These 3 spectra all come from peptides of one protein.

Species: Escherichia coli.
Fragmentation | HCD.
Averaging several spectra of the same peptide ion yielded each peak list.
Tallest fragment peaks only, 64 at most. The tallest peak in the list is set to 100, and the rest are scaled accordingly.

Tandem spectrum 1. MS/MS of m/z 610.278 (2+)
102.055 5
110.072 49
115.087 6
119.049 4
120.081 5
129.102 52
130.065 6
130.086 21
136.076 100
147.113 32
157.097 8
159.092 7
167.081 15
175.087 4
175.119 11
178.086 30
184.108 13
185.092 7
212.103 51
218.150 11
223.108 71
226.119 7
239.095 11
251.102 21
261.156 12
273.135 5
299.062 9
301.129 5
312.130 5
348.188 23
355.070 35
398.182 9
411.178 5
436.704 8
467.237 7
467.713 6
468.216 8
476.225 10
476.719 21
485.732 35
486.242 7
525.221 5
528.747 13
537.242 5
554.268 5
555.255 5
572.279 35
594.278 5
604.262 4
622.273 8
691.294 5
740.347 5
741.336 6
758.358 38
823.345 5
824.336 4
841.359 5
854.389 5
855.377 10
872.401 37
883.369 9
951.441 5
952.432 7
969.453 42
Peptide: YSPNWSHSNK 99%
Peak labels:
mz,ion
147.113,y1
261.156,y2
348.188,y3
572.279,y5
758.358,y6
969.453,y8
528.747,y9^2
251.102,b2
129.102,y1-H2O
130.086,y1-NH3
467.237,y4-H2O
468.216,y4-NH3
554.268,y5-H2O
555.255,y5-NH3
740.347,y6-H2O
741.336,y6-NH3
855.377,y7-NH3
951.441,y8-H2O
952.432,y8-NH3
476.225,y8-H2O^2
476.719,y8-NH3^2
223.108,a2
157.097,internal-SP-CO
167.081,internal-SP-H2O
184.108,internal-PN-CO
185.092,internal-SP
212.103,internal-PN
273.135,internal-NW-CO
301.129,internal-NW
312.130,internal-SHS
398.182,internal-PNW
411.178,internal-WSH
525.221,internal-NWSH
622.273,internal-PNWSH
110.072,immonium H
136.076,immonium Y
159.092,immonium W

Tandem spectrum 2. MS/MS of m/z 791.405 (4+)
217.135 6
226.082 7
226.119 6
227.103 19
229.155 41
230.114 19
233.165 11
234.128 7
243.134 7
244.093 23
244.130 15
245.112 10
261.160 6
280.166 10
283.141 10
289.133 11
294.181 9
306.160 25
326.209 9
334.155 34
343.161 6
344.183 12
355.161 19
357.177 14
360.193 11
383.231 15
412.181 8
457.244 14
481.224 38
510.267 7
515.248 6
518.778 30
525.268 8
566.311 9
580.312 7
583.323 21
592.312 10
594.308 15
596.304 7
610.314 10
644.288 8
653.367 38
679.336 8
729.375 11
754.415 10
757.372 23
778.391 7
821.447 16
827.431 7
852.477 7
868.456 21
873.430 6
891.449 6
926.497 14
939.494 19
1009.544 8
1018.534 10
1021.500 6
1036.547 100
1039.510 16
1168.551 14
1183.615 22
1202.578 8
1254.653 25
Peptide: WFFIYPEQGIATVNEIAFPANTPVYFK 99%
Peak labels:
mz,ion
294.181,y2
457.244,y3
653.367,y5
754.415,y6
868.456,y7
939.494,y8
1036.547,y9
518.778,y9^2
1183.615,y10
592.312,y10^2
1254.653,y11
334.155,b2
481.224,b3
594.308,b4
757.372,b5
1168.551,b9
1018.534,y9-H2O
510.267,y9-NH3^2
306.160,a2
566.311,a4
729.375,a5
226.082,internal-NE-H2O
227.103,internal-PE
233.165,internal-FI-CO
243.134,internal-EI
244.093,internal-NE
261.160,internal-FI
283.141,internal-PAN
343.161,internal-VNE
355.161,internal-PEQ
357.177,internal-NEI
360.193,internal-PVY
412.181,internal-PEQG
525.268,internal-PEQGI
580.312,internal-PANTPV
596.304,internal-PEQGIA

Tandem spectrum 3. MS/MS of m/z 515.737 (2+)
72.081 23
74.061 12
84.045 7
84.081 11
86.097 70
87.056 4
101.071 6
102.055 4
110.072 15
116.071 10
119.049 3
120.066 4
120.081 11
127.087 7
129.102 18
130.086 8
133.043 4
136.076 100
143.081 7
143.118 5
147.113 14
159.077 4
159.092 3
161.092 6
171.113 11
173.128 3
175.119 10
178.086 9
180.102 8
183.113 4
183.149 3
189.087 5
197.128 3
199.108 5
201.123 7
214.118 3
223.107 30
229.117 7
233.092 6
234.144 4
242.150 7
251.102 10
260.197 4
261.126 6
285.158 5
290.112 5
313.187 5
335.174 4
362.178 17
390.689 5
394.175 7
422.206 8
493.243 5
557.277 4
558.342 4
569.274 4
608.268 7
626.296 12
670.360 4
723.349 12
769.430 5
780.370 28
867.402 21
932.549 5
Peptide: YSGPGFSGMK 99%
Peak labels:
mz,ion
147.113,y1
335.174,y3
422.206,y4
569.274,y5
626.296,y6
723.349,y7
362.178,y7^2
780.370,y8
390.689,y8^2
867.402,y9
251.102,b2
129.102,y1-H2O
130.086,y1-NH3
261.126,y2-NH3
233.092,b2-H2O
290.112,b3-H2O
223.107,a2
84.081,immonium K-NH3
120.081,immonium F
136.076,immonium Y

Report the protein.
Cytochrome bo(3) ubiquinol oxidase subunit 2 (cyoA, P0ABJ1).

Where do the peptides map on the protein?
YSPNWSHSNK (78-87), WFFIYPEQGIATVNEIAFPANTPVYFK (138-164), YSGPGFSGMK (210-219).

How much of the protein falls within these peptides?
They cover 15% of the protein, 47 of its 315 residues.